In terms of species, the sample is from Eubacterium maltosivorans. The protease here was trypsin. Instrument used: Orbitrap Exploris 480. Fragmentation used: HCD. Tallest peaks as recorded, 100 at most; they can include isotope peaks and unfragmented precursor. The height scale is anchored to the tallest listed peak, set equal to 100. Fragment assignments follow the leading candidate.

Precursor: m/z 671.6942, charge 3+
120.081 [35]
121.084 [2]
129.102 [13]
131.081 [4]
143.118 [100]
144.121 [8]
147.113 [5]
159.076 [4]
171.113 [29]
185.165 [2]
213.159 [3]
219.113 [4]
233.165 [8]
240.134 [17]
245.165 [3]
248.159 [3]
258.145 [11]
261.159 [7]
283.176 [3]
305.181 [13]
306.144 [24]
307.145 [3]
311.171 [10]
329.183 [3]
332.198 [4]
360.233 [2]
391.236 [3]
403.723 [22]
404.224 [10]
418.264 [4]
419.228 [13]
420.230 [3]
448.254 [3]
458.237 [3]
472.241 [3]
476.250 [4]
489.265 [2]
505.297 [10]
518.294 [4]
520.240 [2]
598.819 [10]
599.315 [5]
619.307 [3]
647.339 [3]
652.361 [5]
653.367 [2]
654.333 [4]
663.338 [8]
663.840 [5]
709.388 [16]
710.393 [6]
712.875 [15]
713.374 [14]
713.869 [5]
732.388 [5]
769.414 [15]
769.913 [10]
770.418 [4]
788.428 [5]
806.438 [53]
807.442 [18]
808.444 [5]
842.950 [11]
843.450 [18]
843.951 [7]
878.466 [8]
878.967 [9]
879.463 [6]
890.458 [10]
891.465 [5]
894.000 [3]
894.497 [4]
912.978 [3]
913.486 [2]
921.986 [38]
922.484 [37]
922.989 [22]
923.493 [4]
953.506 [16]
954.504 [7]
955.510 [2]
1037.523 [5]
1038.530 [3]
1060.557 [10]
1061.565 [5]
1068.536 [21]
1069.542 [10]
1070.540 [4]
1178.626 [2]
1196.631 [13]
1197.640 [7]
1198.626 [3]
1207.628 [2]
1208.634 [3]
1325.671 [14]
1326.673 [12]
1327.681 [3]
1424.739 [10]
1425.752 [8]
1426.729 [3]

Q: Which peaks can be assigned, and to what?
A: 120.081: immonium F, 121.084: immonium F 13C, 129.102: y1-H2O, 131.081: internal SA-CO, 143.118: a2, 144.121: a2 13C, 147.113: y1, 159.076: internal SA, 171.113: b2, 185.165: internal IV-CO, 213.159: internal IV, 219.113: internal AF, 233.165: internal FI-CO, 240.134: b3-H2O, 248.159: y2, 258.145: b3, 261.159: internal FI, 305.181: y3, 306.144: internal SAF, 307.145: internal SAF 13C, 311.171: b4-H2O, 329.183: b4, 332.198: internal AFI, 403.723: y8^2, 404.224: y8^2 13C, 418.264: y4, 419.228: internal ISAF, 420.230: internal ISAF 13C, 448.254: a5, 458.237: b5-H2O, 472.241: internal VEKD, 476.250: b5, 505.297: y5, 520.240: internal EKDF, 598.819: y11^2, 599.315: y11^2 13C, 652.361: y6, 653.367: y6 13C, 654.333: y12-H2O^2, 663.338: y12^2, 663.840: y12^2 13C, 709.388: y7, 710.393: y7 13C, 712.875: y13^2, 713.374: y13^2 13C, 769.414: y14^2, 769.913: y14^2 13C, 770.418: y14^2 13C2, 788.428: y8-H2O, 806.438: y8, 807.442: y8 13C, 808.444: y8 13C2, 842.950: y15^2, 843.450: y15^2 13C, 843.951: y15^2 13C2, 878.466: y16^2, 878.967: y16^2 13C, 879.463: y16^2 13C2, 912.978: y17-H2O^2, 913.486: y17-H2O^2 13C, 921.986: y17^2, 922.484: y17^2 13C, 922.989: y17^2 13C2, 923.493: y17^2 13C3, 953.506: y9, 954.504: y9 13C, 955.510: y9 13C2, 1060.557: b10, 1061.565: b10 13C, 1068.536: y10, 1069.542: y10 13C, 1070.540: y10 13C2, 1178.626: y11-H2O, 1196.631: y11, 1197.640: y11 13C, 1207.628: b11, 1208.634: b11 13C, 1325.671: y12, 1326.673: y12 13C, 1327.681: y12 13C2, 1424.739: y13, 1425.752: y13 13C

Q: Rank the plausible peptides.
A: GISAFIVEKDFPGFSIGTK
Probability: 99%

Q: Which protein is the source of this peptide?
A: Acyl-CoA dehydrogenase (CPZ25_015210, A0A4P9CAK9), residues 180 to 198.